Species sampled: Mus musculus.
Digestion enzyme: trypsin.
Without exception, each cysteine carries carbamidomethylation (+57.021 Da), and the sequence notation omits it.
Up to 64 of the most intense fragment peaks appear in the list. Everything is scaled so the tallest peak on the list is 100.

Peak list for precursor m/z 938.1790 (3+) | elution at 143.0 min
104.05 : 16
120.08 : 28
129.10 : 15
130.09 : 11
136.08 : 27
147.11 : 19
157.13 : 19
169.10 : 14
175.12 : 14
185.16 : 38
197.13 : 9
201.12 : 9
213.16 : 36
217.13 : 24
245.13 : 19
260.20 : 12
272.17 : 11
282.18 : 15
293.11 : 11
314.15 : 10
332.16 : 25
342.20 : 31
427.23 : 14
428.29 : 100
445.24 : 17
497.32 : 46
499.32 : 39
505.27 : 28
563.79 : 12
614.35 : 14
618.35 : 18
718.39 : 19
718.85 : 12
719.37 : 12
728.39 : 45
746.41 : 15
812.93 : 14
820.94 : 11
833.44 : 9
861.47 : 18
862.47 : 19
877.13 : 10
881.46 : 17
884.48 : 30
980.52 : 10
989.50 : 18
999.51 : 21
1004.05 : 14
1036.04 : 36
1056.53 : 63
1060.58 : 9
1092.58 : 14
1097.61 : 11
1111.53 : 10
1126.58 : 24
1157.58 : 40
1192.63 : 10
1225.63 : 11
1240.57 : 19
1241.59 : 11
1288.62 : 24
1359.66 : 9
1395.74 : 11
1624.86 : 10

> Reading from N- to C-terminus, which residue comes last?
It is arginine (R).

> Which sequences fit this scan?
ALPFSLISM[Oxidation]LVTQGLVHQGYLAANPR (0.98)

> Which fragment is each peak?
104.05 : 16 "imm(M)"
120.08 : 28 "imm(F)"
129.10 : 15 "unassigned"
130.09 : 11 "unassigned"
136.08 : 27 "imm(Y)"
147.11 : 19 "unassigned"
157.13 : 19 "a2"
169.10 : 14 "unassigned"
175.12 : 14 "y1"
185.16 : 38 "unassigned"
197.13 : 9 "unassigned"
201.12 : 9 "unassigned"
213.16 : 36 "unassigned"
217.13 : 24 "unassigned"
245.13 : 19 "unassigned"
260.20 : 12 "unassigned"
272.17 : 11 "y2"
282.18 : 15 "b3"
293.11 : 11 "unassigned"
314.15 : 10 "int. PFS-H2O"
332.16 : 25 "int. PFS"
342.20 : 31 "unassigned"
427.23 : 14 "unassigned"
428.29 : 100 "unassigned"
445.24 : 17 "int. LPFS"
497.32 : 46 "unassigned"
499.32 : 39 "unassigned"
505.27 : 28 "unassigned"
563.79 : 12 "y10^2+"
614.35 : 14 "unassigned"
618.35 : 18 "unassigned"
718.39 : 19 "unassigned"
718.85 : 12 "unassigned"
719.37 : 12 "unassigned"
728.39 : 45 "unassigned"
746.41 : 15 "unassigned"
812.93 : 14 "y15^2+"
820.94 : 11 "unassigned"
833.44 : 9 "unassigned"
861.47 : 18 "y8"
862.47 : 19 "y16^2+"
877.13 : 10 "unassigned"
881.46 : 17 "unassigned"
884.48 : 30 "unassigned"
980.52 : 10 "unassigned"
989.50 : 18 "y9"
999.51 : 21 "unassigned"
1004.05 : 14 "y19-CH4SO^2+"
1036.04 : 36 "y19^2+"
1056.53 : 63 "unassigned"
1060.58 : 9 "y20-CH4SO^2+"
1092.58 : 14 "y20^2+"
1097.61 : 11 "unassigned"
1111.53 : 10 "unassigned"
1126.58 : 24 "y10"
1157.58 : 40 "unassigned"
1192.63 : 10 "y22^2+"
1225.63 : 11 "y11"
1240.57 : 19 "unassigned"
1241.59 : 11 "unassigned"
1288.62 : 24 "unassigned"
1359.66 : 9 "unassigned"
1395.74 : 11 "y13"
1624.86 : 10 "y15"
Probably mixed in: IVEYLQSYDEITAMTGDGVNDAPALK [z=3] - y1 (147.11), b2 (213.16), y2 (260.20), b3 (342.20), y4 (428.29), y5 (499.32), b4 (505.27), y6 (614.35), b5 (618.35), y7 (728.39), b6 (746.41), b7 (833.44), y9 (884.48), y10 (999.51), y11 (1056.53), b9 (1111.53), y12 (1157.58), b10 (1240.57), y13 (1288.62)